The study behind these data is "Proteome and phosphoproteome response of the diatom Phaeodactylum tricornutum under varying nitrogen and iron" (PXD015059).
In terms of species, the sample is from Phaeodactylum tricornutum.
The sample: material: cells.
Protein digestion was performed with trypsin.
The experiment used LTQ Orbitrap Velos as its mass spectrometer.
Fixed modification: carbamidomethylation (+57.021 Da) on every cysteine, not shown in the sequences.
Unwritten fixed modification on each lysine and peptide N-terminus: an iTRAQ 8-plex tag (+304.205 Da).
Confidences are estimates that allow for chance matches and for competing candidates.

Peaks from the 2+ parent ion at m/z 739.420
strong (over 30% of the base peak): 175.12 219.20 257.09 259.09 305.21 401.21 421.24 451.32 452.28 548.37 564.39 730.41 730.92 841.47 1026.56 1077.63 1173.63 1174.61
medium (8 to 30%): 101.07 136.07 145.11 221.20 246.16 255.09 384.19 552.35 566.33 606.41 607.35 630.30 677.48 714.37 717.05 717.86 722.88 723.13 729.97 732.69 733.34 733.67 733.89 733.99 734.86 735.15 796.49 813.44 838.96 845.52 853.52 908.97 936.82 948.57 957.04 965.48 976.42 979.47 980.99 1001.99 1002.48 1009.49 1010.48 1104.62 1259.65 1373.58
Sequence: FNVVALEPQ[Deamidated]R (confidence 95%)
Mods: deamidation on Q9; Molecular formula: C60[13C]7H108N17[15N]O19; Theoretical neutral mass: 1476.8243 Da; Bonds covered: 7 of 9; Taxon: Phaeodactylum tricornutum
Ion assignments: y1 at 175.12, intact tag at 305.21, y3-NH3 at 384.19, y3 at 401.21, b1 at 452.28, b2 at 566.33, y6 at 714.37, precursor-H2O(2+) at 730.41, precursor-NH3(2+) at 730.92, y7 at 813.44, b6 at 948.57, y9 at 1026.56, b7 at 1077.63